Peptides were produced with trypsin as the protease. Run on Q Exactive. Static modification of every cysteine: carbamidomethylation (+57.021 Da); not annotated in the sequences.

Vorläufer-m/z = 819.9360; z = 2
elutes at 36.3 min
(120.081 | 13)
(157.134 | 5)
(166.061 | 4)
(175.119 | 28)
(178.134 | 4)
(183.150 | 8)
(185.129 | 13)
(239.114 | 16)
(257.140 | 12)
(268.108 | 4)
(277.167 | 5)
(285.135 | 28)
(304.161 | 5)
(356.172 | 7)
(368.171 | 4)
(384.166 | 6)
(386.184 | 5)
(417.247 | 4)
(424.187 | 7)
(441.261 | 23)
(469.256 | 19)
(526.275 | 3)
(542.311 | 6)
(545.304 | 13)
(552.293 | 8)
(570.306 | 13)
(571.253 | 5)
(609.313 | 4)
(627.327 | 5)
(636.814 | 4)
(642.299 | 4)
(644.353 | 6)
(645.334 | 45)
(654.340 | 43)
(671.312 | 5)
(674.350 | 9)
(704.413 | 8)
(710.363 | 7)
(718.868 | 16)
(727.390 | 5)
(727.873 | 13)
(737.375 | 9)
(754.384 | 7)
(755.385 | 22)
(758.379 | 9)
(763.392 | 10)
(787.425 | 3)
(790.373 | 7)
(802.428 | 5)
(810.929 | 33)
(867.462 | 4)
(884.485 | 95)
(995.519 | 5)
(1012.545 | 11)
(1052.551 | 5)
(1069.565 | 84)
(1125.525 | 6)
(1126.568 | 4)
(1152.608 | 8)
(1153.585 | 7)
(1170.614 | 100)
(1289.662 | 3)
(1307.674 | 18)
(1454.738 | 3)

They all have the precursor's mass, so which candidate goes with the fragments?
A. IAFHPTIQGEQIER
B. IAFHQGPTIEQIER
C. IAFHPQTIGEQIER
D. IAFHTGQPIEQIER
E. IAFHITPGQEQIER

The peptide is IAFHTGQPIEQIER (D).

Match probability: 99%
Peak annotations:
120.081: F immonium
157.134: a2
175.119: y1
185.129: b2
239.114: internal HT
257.140: internal FH-CO
285.135: internal FH
304.161: y2
356.172: internal AFH
368.171: internal FHT-H2O
386.184: internal FHT
417.247: y3
441.261: a4
469.256: b4
542.311: a5
545.304: y4
552.293: b5-H2O
570.306: b5
609.313: b6-H2O
627.327: b6
645.334: y11-H2O^2
654.340: y11^2
674.350: y5
718.868: y12-H2O^2
727.390: a7
727.873: y12^2
737.375: b7-H2O
754.384: y13-H2O^2
755.385: b7
763.392: y13^2
787.425: y6
810.929: prec-H2O^2
867.462: y7-NH3
884.485: y7
995.519: y8-NH3
1012.545: y8
1069.565: y9
1152.608: y10-H2O
1153.585: y10-NH3
1170.614: y10
1289.662: y11-H2O
1307.674: y11
1454.738: y12